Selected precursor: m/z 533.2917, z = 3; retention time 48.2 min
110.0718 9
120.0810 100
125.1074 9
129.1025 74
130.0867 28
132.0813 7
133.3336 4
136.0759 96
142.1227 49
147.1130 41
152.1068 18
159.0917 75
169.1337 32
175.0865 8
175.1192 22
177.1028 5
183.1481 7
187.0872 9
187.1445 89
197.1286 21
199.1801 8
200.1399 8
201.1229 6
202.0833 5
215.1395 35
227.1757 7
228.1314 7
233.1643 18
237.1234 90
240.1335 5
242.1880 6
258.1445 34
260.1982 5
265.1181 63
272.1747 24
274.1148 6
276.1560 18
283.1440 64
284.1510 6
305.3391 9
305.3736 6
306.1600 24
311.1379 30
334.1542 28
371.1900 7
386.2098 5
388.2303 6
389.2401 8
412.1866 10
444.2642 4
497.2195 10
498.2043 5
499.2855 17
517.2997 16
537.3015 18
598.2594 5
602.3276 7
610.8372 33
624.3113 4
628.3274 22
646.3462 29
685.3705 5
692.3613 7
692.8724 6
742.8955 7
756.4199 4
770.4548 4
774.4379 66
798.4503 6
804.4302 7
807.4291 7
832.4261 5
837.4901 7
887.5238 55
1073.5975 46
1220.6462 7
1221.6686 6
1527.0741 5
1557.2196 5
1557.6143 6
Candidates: {"ITYFWIKEQIEK": "weak", "ITYFWIKEQLEK": "weak"}
These differ only by I and L, which have the same mass.
Explained peaks, taking the likeliest candidate: 120.0810 is imm F | 136.0759 is imm Y | 237.1234 is internal-TY-CO | 187.1445 is a2 | 159.0917 is imm W | 129.1025 is y1-H2O | 774.4379 is y6 | 283.1440 is internal-YF-CO | 265.1181 is internal-TY | 887.5238 is y7 | 1073.5975 is y8 | 147.1130 is y1 | 215.1395 is b2 | 258.1445 is y2-H2O | 610.8372 is y9^2 | 311.1379 is internal-YF | 646.3462 is y5 | 130.0867 is y1-NH3 | 334.1542 is internal-FW | 306.1600 is internal-FW-CO | 628.3274 is y5-H2O | 197.1286 is b2-H2O | 537.3015 is y8^2 | 276.1560 is y2 | 499.2855 is y4-H2O | 517.2997 is y4 | 497.2195 is internal-YFW | 412.1866 is internal-TYF | 389.2401 is y3 | 692.3613 is y10^2 | 742.8955 is y11^2 | 371.1900 is internal-EQI | 602.3276 is y9-NH3^2 | 242.1880 is internal-IK | 756.4199 is y6-H2O | 444.2642 is y7^2

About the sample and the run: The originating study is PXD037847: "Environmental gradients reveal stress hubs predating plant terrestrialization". Sample conditions: organism: Mesotaenium endlicherianum; medium: Woods Hole medium; time: 23 days growth; setting: 22 °C, 70-80 µmol photons m-2 s-1. The sample was digested using trypsin. Instrument: Q Exactive HF, HCD.